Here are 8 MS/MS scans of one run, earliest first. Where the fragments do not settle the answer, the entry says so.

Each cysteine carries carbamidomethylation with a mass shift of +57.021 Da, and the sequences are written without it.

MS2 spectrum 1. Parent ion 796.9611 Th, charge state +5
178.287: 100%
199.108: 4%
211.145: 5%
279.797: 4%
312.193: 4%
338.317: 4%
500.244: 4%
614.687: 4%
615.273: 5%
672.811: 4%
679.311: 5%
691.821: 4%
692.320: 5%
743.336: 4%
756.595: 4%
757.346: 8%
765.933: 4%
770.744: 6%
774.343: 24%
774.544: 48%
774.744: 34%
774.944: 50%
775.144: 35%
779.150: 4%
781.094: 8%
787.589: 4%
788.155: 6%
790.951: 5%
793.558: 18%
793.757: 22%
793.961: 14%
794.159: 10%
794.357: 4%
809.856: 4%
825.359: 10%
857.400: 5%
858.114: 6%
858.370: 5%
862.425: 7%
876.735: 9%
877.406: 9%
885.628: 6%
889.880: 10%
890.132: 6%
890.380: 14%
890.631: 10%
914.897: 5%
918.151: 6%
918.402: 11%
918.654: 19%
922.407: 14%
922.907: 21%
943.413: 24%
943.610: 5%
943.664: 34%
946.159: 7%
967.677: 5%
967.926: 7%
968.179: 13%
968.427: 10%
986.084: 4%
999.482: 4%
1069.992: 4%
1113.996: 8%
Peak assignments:
* 211.145 = b2
* 312.193 = b3
* 500.244 = y9^2
* 615.273 = y16^3
* 679.311 = y12^2
* 774.343 = y35^5
* 774.544 = y35^5+i
* 774.744 = y35^5+2i
* 774.944 = y35^5+3i
* 793.558 = prec-NH3^5
* 793.757 = prec-NH3^5+i
* 793.961 = prec-NH3^5+2i
* 794.159 = prec-NH3^5+3i
* 809.856 = y14^2
* 857.400 = y24^3
* 862.425 = y8
* 922.407 = y16^2
* 922.907 = y16^2+i
* 999.482 = y9
* 1113.996 = y20^2
Candidate: IPTLEECDVCHGSGAKPGTQPQTCPTCHGSGQVQMR (very likely)

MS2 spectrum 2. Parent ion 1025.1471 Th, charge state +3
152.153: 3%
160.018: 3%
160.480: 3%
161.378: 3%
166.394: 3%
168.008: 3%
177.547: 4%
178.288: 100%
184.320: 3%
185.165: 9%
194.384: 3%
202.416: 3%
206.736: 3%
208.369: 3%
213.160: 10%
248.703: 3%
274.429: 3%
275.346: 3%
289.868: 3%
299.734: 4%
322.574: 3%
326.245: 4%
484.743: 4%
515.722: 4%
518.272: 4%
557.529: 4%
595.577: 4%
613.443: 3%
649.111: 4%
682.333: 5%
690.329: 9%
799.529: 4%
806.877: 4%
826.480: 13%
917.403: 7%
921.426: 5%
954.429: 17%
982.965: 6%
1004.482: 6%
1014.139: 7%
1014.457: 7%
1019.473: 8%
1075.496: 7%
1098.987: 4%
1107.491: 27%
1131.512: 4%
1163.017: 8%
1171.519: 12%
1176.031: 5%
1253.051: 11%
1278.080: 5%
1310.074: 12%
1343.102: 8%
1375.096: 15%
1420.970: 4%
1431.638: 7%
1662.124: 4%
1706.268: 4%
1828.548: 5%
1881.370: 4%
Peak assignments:
* 185.165 = a2
* 213.160 = b2
* 326.245 = b3
* 682.333 = y12^2
* 921.426 = y16^2
* 954.429 = y25^3
* 1014.457 = y18^2
* 1019.473 = prec-NH3^3
* 1075.496 = y20-CH4SO^2
* 1098.987 = y20-NH3^2
* 1107.491 = y20^2
* 1163.017 = y21-NH3^2
* 1171.519 = y21^2
* 1253.051 = y22^2
* 1278.080 = y23-CH4SO^2
* 1310.074 = y23^2
Candidate: LVIENYQGEGEMVTM(+15.99)PNHPNKPEMGSR (toss-up); or LVIENYQGEGEMVTMPNHPNKPEM(+15.99)GSR (long shot); or LVIENYQGEGEM(+15.99)VTMPNHPNKPEMGSR (long shot)
Too few site-determining ions to place the modification firmly.

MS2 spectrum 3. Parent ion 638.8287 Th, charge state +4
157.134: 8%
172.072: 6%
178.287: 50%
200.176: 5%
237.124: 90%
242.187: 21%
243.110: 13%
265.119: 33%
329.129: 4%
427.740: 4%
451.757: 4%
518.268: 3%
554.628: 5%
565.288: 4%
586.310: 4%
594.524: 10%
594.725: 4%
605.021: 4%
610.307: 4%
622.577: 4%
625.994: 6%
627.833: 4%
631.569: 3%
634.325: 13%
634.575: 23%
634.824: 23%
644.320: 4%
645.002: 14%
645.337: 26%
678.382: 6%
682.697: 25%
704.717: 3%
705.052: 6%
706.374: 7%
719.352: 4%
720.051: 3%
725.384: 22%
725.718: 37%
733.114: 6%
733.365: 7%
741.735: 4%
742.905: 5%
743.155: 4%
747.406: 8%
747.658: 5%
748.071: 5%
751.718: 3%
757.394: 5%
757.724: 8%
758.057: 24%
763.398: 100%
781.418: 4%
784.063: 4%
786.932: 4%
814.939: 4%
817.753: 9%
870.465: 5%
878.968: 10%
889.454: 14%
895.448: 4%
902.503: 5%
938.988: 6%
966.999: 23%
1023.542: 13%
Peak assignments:
* 172.072 = int NG
* 237.124 = a2
* 243.110 = int NGA
* 265.119 = b2
* 451.757 = y8^2
* 554.628 = y14^3
* 625.994 = y16^3
* 634.325 = prec-H2O^4
* 634.575 = prec-NH3^4
* 634.824 = prec-NH3^4+i
* 645.002 = y17^3
* 645.337 = y17^3+i
* 682.697 = y18^3
* 706.374 = y12^2
* 725.384 = y20^3
* 725.718 = y20^3+i
* 763.398 = y21^3
* 817.753 = y22^3
* 902.503 = y8
* 966.999 = y17^2
* 1023.542 = y18^2
Candidate: TYNGALGVDIHEKDHPTILEMAK (very likely)

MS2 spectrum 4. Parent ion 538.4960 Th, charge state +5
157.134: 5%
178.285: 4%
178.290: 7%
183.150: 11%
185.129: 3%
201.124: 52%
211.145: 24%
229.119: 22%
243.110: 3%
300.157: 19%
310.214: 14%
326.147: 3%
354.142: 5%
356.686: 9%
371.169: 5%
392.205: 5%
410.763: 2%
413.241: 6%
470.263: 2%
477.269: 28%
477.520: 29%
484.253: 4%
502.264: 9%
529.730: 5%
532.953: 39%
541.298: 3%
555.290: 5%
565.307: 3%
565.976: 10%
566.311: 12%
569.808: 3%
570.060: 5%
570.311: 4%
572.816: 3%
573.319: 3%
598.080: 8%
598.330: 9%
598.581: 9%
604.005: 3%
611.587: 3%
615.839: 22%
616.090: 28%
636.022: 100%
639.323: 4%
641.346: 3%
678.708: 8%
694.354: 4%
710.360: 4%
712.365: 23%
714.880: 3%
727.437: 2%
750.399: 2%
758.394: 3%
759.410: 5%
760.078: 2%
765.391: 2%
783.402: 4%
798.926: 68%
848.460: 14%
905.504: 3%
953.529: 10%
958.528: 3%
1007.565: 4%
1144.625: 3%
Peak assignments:
* 157.134 = int IA-CO
* 183.150 = int PL-CO
* 185.129 = int IA
* 201.124 = a2
* 211.145 = int PL
* 229.119 = b2
* 243.110 = int GGQ
* 300.157 = b3
* 310.214 = int PLV
* 413.241 = b4
* 470.263 = b5
* 484.253 = y4-H2O
* 502.264 = y4
* 532.953 = y14^3
* 565.976 = y15^3
* 566.311 = y15^3+i
* 572.816 = y10^2
* 573.319 = y10^2+i
* 636.022 = y17^3
* 639.323 = y5
* 641.346 = y11^2
* 678.708 = y19^3
* 694.354 = b8-H2O
* 710.360 = y6
* 712.365 = b8
* 714.880 = y12^2
* 750.399 = y13^2
* 759.410 = y22^3
* 765.391 = b9-H2O
* 783.402 = b9
* 798.926 = y14^2
* 848.460 = y15^2
* 953.529 = y17^2
* 1007.565 = y9
* 1144.625 = y10
Candidate: DIALGGQGAPLVPAFHHALLAHPTER (near certain)

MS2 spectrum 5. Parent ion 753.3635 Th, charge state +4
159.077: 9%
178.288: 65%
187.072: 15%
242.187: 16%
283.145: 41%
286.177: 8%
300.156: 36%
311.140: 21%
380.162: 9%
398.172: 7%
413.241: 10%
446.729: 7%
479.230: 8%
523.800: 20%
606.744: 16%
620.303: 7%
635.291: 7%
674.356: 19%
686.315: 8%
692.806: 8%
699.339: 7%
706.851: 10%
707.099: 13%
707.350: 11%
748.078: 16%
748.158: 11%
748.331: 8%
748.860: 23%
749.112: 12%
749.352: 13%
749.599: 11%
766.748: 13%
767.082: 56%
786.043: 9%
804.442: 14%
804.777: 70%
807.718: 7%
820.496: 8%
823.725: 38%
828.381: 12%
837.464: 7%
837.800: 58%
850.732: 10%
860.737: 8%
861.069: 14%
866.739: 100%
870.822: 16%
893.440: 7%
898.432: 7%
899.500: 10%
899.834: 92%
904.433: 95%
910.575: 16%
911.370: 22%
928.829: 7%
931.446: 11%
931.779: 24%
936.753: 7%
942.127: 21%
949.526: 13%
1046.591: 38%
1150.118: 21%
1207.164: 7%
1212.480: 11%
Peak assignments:
* 159.077 = a2
* 187.072 = b2
* 300.156 = b3
* 413.241 = b4
* 446.729 = y8^2
* 620.303 = y5
* 635.291 = y11^2
* 692.806 = y12^2
* 706.851 = b13^2
* 707.350 = b13^2+i
* 748.860 = prec-H2O^4
* 749.112 = prec-NH3^4
* 749.352 = y13^2
* 823.725 = y22^3
* 828.381 = y15^2
* 866.739 = y23^3
* 904.433 = y24^3
* 942.127 = y25^3
Candidate: DALLENVTVREDGTIDFDDGSKTENTR (very likely)

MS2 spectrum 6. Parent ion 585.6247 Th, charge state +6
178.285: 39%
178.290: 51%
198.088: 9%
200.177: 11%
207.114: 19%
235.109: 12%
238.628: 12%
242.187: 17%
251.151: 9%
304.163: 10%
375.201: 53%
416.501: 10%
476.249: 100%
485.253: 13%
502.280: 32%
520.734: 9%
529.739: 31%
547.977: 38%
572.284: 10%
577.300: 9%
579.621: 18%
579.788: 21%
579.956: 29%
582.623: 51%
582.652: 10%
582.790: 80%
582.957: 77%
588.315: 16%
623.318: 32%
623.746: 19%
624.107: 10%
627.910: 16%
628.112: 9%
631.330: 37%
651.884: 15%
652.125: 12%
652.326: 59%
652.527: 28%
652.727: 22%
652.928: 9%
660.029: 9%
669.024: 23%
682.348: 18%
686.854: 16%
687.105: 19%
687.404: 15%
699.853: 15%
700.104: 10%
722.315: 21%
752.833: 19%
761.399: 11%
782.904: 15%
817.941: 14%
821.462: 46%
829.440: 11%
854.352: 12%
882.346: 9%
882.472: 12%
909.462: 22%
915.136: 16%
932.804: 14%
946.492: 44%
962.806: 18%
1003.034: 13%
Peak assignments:
* 207.114 = a2
* 235.109 = b2
* 238.628 = y4^2
* 304.163 = y2
* 375.201 = y3
* 476.249 = y4
* 582.623 = prec-H2O^6
* 582.790 = prec-NH3^6
* 582.957 = prec-NH3^6+i
* 588.315 = b15^3
* 623.318 = y5
* 631.330 = b16^3
* 669.024 = b17^3
* 752.833 = y13^2
* 761.399 = b13^2
* 817.941 = b14^2
* 909.462 = b24^3
* 946.492 = b16^2
* 962.806 = b25^3
* 1003.034 = b17^2
Candidate: AYTTLRDELHHLALQELPGHVSEDCFTAER (very likely)

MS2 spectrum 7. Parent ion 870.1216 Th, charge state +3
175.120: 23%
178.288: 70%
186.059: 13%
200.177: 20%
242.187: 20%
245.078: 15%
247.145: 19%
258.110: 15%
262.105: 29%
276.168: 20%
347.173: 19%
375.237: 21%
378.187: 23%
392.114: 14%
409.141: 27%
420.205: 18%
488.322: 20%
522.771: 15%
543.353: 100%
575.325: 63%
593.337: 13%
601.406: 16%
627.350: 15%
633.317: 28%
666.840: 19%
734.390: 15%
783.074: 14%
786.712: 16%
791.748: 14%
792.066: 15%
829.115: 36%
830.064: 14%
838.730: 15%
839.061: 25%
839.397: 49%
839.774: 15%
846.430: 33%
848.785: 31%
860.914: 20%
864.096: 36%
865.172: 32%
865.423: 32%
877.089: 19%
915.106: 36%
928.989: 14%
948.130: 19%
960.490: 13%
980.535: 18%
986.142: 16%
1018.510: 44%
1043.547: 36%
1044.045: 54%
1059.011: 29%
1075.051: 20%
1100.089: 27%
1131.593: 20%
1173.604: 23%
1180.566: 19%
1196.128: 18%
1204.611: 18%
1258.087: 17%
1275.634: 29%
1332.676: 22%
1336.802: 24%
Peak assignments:
* 175.120 = y1
* 347.173 = b3
* 522.771 = y8^2
* 848.785 = prec-CH4SO^3
* 980.535 = y8-CH4SO
* 1018.510 = y16^2
* 1075.051 = y17^2
* 1131.593 = y18^2
Candidate: AFQLINEQHLEQLPM(+15.99)HEFLVR (very likely)

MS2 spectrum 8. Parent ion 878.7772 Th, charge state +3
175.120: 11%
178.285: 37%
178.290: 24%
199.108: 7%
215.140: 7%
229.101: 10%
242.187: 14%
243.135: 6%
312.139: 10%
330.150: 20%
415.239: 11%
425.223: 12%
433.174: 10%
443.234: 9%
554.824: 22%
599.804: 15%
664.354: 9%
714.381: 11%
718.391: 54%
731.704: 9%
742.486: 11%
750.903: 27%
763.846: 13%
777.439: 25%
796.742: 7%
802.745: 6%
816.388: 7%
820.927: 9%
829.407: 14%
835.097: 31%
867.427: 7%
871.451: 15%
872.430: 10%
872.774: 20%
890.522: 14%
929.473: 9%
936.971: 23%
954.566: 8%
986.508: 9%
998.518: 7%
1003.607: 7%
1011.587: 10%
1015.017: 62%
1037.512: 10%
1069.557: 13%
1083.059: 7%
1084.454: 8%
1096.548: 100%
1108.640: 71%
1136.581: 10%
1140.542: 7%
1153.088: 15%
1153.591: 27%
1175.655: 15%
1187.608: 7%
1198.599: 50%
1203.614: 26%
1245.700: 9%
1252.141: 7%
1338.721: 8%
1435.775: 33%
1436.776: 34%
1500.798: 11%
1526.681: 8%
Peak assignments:
* 175.120 = y1
* 199.108 = int PT
* 215.140 = int TI
* 229.101 = b2
* 243.135 = int LE
* 312.139 = b3-H2O
* 330.150 = b3
* 415.239 = a4
* 425.223 = b4-H2O
* 443.234 = b4
* 554.824 = y10^2
* 742.486 = y6
* 763.846 = b13^2
* 802.745 = y21^3
* 820.927 = y14^2
* 835.097 = y22^3
* 871.451 = y15^2
* 872.774 = prec-H2O^3
* 936.971 = y16^2
* 954.566 = y8
* 986.508 = y17^2
* 1011.587 = y9
* 1015.017 = y18^2
* 1096.548 = y19^2
* 1108.640 = y10
* 1153.088 = y20^2
* 1153.591 = y20^2+i
* 1203.614 = y21^2
* 1245.700 = y11
* 1252.141 = y22^2
* 1526.681 = b13
Candidate: MPTIYGVMTHEEHPGPDVLLLER (near certain)

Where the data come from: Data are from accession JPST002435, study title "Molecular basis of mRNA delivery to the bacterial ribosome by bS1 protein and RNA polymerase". The sample analysed here came from Escherichia coli. Recorded for this sample: fraction: peptide SEC fraction 7. The peptides result from digestion with trypsin. Mass spectrometer: Orbitrap Fusion Lumos. Fragmentation method: HCD.